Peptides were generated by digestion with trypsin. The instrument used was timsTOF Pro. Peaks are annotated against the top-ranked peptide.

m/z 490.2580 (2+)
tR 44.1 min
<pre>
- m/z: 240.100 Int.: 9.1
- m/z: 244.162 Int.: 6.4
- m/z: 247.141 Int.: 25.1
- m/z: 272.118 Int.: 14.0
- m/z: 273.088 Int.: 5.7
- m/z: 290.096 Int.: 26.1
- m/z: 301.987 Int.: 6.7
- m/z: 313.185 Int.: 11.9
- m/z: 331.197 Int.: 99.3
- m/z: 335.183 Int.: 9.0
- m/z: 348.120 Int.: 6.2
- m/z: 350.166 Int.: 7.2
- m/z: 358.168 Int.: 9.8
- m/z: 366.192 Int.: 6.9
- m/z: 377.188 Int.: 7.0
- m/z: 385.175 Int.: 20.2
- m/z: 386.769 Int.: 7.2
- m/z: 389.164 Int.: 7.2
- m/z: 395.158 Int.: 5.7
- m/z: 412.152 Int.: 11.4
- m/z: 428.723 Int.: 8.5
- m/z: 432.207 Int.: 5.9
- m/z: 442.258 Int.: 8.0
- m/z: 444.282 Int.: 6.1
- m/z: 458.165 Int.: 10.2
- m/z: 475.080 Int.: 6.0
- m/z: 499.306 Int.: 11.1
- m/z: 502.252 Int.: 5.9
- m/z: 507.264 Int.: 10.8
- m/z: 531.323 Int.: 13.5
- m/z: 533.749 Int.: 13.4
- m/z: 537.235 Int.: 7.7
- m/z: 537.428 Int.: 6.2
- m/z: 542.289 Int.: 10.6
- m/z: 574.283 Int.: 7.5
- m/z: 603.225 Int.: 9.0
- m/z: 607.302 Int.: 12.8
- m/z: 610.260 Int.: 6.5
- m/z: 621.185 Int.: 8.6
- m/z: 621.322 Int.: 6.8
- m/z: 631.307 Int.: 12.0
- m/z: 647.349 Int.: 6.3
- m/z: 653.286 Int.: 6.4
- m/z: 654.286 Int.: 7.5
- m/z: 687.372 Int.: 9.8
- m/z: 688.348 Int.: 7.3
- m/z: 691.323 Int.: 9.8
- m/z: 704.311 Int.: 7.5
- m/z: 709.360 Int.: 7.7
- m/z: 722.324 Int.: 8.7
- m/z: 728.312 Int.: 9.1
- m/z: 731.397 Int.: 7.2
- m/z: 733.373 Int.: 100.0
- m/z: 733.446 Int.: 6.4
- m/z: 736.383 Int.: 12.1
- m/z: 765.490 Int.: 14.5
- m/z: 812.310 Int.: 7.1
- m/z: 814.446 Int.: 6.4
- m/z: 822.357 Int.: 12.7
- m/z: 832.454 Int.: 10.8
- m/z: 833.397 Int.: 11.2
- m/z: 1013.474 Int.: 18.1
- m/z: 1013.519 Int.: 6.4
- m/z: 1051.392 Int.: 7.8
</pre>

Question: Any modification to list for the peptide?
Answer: Negative.

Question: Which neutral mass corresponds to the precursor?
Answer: A neutral mass of 978.501 Da follows from (m/z − 1.00728) × 2.

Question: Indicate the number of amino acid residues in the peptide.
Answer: The peptide is 9 residues long.

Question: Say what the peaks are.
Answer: 331.197 (y3) | 444.282 (y4) | 531.323 (y5) | 733.373 (y7) | 832.454 (y8) | 247.141 (b2) | 833.397 (b8) | 313.185 (y3-H2O) | 814.446 (y8-H2O) | 631.307 (b6-H2O) | 290.096 (internal-SDS) | 389.164 (internal-VSDS)

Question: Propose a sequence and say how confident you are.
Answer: FVSDSIPSK - 0.99

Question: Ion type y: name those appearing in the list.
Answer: y3, y4, y5, y7 and y8.